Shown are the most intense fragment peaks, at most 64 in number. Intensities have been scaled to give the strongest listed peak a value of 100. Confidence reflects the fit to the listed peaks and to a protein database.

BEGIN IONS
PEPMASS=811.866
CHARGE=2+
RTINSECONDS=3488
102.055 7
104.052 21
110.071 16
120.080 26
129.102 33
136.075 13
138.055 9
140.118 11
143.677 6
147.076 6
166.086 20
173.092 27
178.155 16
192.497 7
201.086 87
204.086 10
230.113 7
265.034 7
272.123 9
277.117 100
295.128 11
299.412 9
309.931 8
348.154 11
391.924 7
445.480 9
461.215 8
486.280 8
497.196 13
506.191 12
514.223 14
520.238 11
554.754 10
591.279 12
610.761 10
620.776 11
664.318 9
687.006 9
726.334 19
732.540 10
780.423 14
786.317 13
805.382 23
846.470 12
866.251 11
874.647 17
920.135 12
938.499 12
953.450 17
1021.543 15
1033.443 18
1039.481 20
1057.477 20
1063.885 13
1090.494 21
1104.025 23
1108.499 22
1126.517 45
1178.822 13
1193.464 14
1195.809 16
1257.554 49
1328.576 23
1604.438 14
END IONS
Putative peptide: AEANQKYFSSMAEF 99%
Mods: none
Matched intensity: 49%
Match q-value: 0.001
Organism: Bos taurus
Annotated peaks: 166.09 = y1 | 295.13 = y2 | 201.09 = b2 | 272.12 = b3 | 514.22 = b5 | 805.38 = b7 | 1039.48 = b9 | 1126.52 = b10 | 1257.55 = b11 | 277.12 = y2-H2O | 348.15 = y3-H2O | 610.76 = y10-NH3++ | 497.20 = b5-NH3 | 1108.50 = b10-H2O | 554.75 = b10-H2O++ | 173.09 = a2 | 102.06 = imm(E) | 104.05 = imm(M) | 120.08 = imm(F) | 136.08 = imm(Y)

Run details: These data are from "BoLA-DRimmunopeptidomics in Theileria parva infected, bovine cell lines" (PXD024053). The biological material was derived from Bos taurus. Proteolytic digestion was not part of the sample preparation.